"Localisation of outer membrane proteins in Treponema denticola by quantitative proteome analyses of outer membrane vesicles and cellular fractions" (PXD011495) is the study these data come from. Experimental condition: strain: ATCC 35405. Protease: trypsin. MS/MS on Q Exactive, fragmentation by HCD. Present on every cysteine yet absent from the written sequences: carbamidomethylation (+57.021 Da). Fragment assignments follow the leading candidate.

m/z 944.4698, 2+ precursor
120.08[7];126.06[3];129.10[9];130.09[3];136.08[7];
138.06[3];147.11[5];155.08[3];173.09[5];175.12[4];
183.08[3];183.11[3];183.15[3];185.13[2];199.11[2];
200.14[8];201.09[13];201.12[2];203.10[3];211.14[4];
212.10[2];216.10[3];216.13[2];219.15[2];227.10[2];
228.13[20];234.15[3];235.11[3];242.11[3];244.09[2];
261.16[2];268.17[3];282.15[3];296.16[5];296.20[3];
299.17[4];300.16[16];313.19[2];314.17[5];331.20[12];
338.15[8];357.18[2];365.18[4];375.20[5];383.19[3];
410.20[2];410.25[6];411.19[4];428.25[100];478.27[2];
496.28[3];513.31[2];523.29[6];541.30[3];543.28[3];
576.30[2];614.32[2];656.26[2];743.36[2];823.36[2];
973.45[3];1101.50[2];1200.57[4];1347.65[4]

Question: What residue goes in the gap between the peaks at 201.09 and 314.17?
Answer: Gap of 113.08 observed, consistent with residue mass 113.08 for leucine or isoleucine (L/I).

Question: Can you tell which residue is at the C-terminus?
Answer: K (lysine).

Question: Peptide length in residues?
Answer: Length: 17 residues.

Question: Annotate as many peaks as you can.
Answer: 147.11 = y1 +K; 234.15 = y2 +S; 331.20 = y3 +P; 428.25 = y4 +P; 543.28 = y5 +D; 614.32 = y6 +A; 743.36 = y7 +E; 973.45 = y9 +TE; 1101.50 = y10 +Q; 1200.57 = y11 +V; 1347.65 = y12 +F; 201.09 = b2 +EA; 314.17 = b3 +L; 541.30 = b5 +NI; 129.10 = y1-H2O; 130.09 = y1-NH3; 216.13 = y2-H2O; 313.19 = y3-H2O; 183.08 = b2-H2O; 296.16 = b3-H2O; 410.20 = b4-H2O; 411.19 = b4-NH3; 523.29 = b5-H2O; 173.09 = a2; 513.31 = a5; 185.13 = internal-AL; 200.14 = internal-LN-CO; 228.13 = internal-LN; 261.16 = internal-IF; 282.15 = internal-PPS; 299.17 = internal-ALN; 375.20 = internal-NIF; 120.08 = imm F

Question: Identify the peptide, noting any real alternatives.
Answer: EALNIFVQTEEADPPSK
Match probability: 99%

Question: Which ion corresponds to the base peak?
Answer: m/z 428.25 corresponds to y4, i.e. the last 4 residues (PPSK), charge 1+.

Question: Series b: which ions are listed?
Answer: b2, b3 and b5.

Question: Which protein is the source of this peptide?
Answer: Adenylate/guanylate cyclase catalytic domain protein (TDE_0411, Q73QN2), residues 651 to 667.